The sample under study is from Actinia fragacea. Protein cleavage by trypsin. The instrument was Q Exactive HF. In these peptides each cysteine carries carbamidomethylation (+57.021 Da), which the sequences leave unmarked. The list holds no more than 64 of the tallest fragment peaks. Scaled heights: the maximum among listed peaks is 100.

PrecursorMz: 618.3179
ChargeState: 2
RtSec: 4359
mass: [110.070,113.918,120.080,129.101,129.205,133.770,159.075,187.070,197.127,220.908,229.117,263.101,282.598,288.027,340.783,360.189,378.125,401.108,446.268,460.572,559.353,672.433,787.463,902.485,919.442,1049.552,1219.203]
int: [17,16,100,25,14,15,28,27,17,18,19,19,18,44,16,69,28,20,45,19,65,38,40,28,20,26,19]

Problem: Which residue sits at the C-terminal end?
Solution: That is arginine (R).

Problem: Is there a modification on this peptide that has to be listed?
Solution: No reportable modification.

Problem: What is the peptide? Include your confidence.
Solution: GEFDDLISALR
ID confidence: near certain
Close rivals: none

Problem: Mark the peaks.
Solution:
446.268 y4
559.353 y5 +I
672.433 y6 +L
787.463 y7 +D
902.485 y8 +D
1049.552 y9 +F
187.070 b2 +GE
159.075 a2
229.117 int DL
263.101 int FD
378.125 int FDD
120.080 imm(F)

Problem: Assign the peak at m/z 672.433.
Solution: It is y6 at m/z 672.433: the last 6 residues (LISALR), charge 1+.

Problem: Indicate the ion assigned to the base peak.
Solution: The annotation at m/z 120.080 is imm(F), which stands for the immonium ion of phenylalanine.

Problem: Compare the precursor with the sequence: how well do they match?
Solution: Compared with the calculated m/z (618.3170), the error amounts to +1.5 ppm.

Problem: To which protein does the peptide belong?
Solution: Disheveled-associated activator of morphogenesis 2-like (LOC116307050, A0A6P8J0Q7, Actinia tenebrosa), residues 722 to 732.